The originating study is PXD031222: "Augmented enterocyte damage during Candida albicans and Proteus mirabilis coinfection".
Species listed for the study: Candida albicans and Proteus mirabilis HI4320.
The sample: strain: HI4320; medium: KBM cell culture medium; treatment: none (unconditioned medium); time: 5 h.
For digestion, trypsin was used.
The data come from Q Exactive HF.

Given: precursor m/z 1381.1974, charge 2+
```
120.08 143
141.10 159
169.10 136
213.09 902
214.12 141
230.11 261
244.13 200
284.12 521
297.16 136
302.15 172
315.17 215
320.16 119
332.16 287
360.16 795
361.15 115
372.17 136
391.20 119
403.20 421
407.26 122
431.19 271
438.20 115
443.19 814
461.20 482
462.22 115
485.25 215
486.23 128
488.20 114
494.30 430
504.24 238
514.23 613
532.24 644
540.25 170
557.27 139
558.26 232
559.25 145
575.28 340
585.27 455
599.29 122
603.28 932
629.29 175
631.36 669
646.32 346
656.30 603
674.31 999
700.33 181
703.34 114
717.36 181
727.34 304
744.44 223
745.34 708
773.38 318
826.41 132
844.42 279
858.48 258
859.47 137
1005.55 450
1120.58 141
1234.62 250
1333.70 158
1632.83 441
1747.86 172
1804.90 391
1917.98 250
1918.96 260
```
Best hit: APDFTAAAVLGN[Deamidated]GEIVNDFNLHSFIK (confidence 98%)
PTMs: deamidation on N12 | Formula: C126H189N31O39 | Share of listed intensity explained: 80% | Stretches of unproven order: A1-P2, G13-I15, F24-K26
Explained peaks: {"F immonium": 120.08, "a2": 141.10, "b2": 169.10, "int(PD)": 213.09, "int(VN)": 214.12, "int(TAA)": 244.13, "b3": 284.12, "int(FTA-H2O)": 302.15, "int(TAAA)": 315.17, "int(FTA)": 320.16, "int(PDF)": 360.16, "int(HSF)": 372.17, "int(FTAA)": 391.20, "a4": 403.20, "y3": 407.26, "b4": 431.19, "int(PDFT)": 461.20, "int(LHSF)": 485.25, "y4": 494.30, "a5": 504.24, "b5-H2O": 514.23, "b5": 532.24, "a6": 575.28, "b6-H2O": 585.27, "b6": 603.28, "y5": 631.36, "a7": 646.32, "b7-H2O": 656.30, "b7": 674.31, "a8": 717.36, "b8-H2O": 727.34, "y6": 744.44, "b8": 745.34, "b9-H2O": 826.41, "b9": 844.42, "y7": 858.48, "y8": 1005.55, "y9": 1120.58, "y10": 1234.62, "y11": 1333.70, "y14": 1632.83, "y15": 1747.86, "y16": 1804.90, "y17": 1917.98}